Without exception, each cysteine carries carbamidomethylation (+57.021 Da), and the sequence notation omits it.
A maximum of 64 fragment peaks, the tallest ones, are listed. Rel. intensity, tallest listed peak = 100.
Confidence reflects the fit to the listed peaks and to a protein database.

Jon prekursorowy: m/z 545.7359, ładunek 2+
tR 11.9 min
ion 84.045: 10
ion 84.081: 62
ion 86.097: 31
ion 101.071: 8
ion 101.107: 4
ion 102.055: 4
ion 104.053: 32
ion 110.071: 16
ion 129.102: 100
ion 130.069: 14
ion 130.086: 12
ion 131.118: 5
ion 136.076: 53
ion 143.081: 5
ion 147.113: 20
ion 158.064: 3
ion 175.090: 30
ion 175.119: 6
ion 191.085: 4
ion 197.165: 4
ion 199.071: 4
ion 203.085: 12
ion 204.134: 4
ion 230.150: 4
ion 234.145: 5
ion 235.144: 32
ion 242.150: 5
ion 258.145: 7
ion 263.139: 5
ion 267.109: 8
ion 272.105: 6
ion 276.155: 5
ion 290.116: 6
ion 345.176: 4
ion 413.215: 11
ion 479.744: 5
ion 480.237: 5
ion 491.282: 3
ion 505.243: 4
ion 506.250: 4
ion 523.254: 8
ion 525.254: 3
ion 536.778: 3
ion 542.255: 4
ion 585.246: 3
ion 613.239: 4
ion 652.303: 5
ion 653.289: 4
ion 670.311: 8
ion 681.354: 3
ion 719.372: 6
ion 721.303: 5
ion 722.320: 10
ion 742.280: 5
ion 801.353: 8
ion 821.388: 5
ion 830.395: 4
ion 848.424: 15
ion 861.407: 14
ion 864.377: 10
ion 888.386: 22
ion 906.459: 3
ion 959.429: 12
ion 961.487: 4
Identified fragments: 147.11 (y1 +K) | 276.16 (y2 +E) | 413.22 (y3 +H) | 542.26 (y4 +E) | 670.31 (y5 +Q) | 801.35 (y6 +M) | 888.39 (y7 +S) | 959.43 (y8 +A) | 203.09 (b2 +MA) | 290.12 (b3 +S) | 129.10 (y1-H2O) | 130.09 (y1-NH3) | 258.15 (y2-H2O) | 652.30 (y5-H2O) | 653.29 (y5-NH3) | 272.11 (b3-H2O) | 175.09 (a2) | 84.05 (imm(E-H2O)) | 84.08 (imm(K-NH3)) | 101.07 (imm(Q)) | 101.11 (imm(K)) | 102.06 (imm(E)) | 104.05 (imm(M)) | 110.07 (imm(H))
Proposed sequence: MASMQEHEK - 99%
Elemental formula: C43H71N13O16S2; Taxon: Mytilus edulis; Precursor neutral mass: 1089.457 Da; Stretches of unproven order: none

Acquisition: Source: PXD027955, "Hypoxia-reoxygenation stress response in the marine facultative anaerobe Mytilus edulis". The sample was taken from Mytilus edulis. Conditions of this sample: material: digestive gland mitochondria; extract: phosphoprotein enrichment; treatment: hypoxia-reoxygenation (10 min anoxia, 15 min reoxygenation). The digestion used trypsin. Acquisition instrument: Q Exactive.